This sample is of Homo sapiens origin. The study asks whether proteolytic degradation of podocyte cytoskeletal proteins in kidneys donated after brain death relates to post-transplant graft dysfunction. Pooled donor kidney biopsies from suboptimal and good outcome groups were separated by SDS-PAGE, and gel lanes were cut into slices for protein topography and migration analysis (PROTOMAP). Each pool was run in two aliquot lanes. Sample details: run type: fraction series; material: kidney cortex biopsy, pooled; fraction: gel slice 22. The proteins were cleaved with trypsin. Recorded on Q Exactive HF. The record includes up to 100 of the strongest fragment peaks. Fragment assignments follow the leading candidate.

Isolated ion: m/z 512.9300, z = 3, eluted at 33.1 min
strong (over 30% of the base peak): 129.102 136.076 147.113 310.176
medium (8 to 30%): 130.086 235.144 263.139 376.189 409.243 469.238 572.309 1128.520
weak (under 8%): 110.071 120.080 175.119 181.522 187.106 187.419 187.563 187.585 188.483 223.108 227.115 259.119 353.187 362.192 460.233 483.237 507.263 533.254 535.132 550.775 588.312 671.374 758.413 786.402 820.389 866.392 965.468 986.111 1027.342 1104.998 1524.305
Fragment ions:
147.11 → y1
310.18 → y2
409.24 → y3
572.31 → y4
671.37 → y5
786.40 → y6
588.31 → b5
376.19 → b6++
866.39 → b7
965.47 → b8
483.24 → b8++
1128.52 → b9
129.10 → y1-H2O
130.09 → y1-NH3
227.12 → b2-NH3
235.14 → VY-CO internal
263.14 → VY internal
136.08 → imm(Y)
Proposed sequence: SRKESYS(+27.99)VYVYK, 90%
Elemental formula: C70H105N17O22
Cleavages seen: 7 of 11
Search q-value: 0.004
Precursor neutral mass: 1535.768 Da